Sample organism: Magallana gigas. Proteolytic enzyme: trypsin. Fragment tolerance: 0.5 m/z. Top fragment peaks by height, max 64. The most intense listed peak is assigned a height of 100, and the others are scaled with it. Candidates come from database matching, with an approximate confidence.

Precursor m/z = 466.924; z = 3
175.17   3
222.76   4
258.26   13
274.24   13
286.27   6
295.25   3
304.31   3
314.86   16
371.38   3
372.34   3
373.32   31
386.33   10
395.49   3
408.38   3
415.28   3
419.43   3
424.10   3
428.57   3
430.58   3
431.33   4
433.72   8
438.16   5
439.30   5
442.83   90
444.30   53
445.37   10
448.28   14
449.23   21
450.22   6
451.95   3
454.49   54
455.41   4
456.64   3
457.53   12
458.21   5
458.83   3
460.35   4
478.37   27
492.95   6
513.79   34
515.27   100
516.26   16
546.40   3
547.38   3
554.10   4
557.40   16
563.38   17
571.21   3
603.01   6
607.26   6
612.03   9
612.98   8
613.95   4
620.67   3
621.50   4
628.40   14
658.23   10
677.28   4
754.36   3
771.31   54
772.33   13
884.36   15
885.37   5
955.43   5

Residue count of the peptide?
13 residues long.

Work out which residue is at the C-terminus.
Arginine (R).

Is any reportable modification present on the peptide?
No, there is none to report.

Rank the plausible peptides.
#1 DGLEDQLLAAVVR [99%]

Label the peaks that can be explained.
175.17 y1+ | 258.26 y5++ or a3+ | 274.24 y2+ | 286.27 b3+ | 314.86 y6++ | 371.38 y7++ | 373.32 y3+ | 386.33 b7++ | 415.28 b4+ | 442.83 b8++ | 444.30 y4+ | 445.37 y4+ isotope | 478.37 b9++ | 492.95 y9++ | 513.79 b10++ | 515.27 y5+ | 516.26 y5+ isotope | 557.40 y10++ | 563.38 b11++ | 628.40 y6+ | 658.23 b6+ | 771.31 b7+ | 772.33 b7+ isotope | 884.36 b8+ | 885.37 b8+ isotope | 955.43 b9+

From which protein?
Dynein beta chain, ciliary (CGI_10005381, K1PAG1), residues 3556 to 3568 (shared; other genes: 1).

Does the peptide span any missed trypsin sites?
Zero.

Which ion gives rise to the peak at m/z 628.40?
m/z 628.40 is identified as y6+, representing the last 6 residues (LAAVVR), charge 1+.